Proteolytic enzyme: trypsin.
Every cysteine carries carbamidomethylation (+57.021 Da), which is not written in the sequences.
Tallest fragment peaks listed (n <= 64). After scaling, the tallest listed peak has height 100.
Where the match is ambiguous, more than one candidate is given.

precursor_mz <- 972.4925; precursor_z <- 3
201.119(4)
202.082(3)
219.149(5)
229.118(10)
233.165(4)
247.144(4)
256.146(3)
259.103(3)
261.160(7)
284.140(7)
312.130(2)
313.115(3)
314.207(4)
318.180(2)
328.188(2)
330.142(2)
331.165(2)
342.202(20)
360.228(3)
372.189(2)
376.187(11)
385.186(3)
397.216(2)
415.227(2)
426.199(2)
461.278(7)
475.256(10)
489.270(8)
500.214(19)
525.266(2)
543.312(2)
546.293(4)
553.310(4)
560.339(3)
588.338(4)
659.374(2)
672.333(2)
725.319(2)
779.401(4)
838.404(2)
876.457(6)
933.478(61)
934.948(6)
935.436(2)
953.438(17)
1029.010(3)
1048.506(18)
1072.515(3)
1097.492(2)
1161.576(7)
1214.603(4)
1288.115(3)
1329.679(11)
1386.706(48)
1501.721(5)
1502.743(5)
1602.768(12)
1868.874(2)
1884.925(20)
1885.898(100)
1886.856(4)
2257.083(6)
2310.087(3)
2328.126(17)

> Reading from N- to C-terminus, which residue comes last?
Arginine [R].

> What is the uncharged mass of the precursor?
It is 2914.456 Da, since (m/z − 1.00728) × 3 gives that value.

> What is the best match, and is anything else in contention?
  LDIFVANSGIPWTDGPALDGPPESYKR (prob. 0.99)

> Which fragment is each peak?
y4 at 553.310, y6 at 779.401, y7 at 876.457, y8 at 933.478, y9 at 1048.506, y12 at 1329.679, y13 at 1386.706, y14 at 1501.721, y15 at 1602.768, y17 at 1885.898, y21 at 2257.083, y22 at 2328.126, b2 at 229.118, b3 at 342.202, b4 at 489.270, b5 at 588.338, b6 at 659.374, y17-NH3 at 1868.874, y17-NH3 2+ at 934.948, a3 at 314.207, a4 at 461.278, internal-NS at 202.082, internal-FV-CO at 219.149, internal-IF-CO at 233.165, internal-FV at 247.144, internal-PW-CO at 256.146, internal-NSG at 259.103, internal-IF at 261.160, internal-PW at 284.140, internal-FVA at 318.180, internal-ANSG at 330.142, internal-IFV at 360.228, internal-VANS at 372.189, internal-DIF at 376.187, internal-PWT at 385.186, internal-DIFV at 475.256, internal-PWTD at 500.214

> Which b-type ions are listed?
b2, b3, b4, b5 and b6.

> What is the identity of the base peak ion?
At m/z 1885.898: y17, corresponding to the last 17 residues (PWTDGPALDGPPESYKR), charge 1+.

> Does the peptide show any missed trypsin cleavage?
1 left uncut: after K26.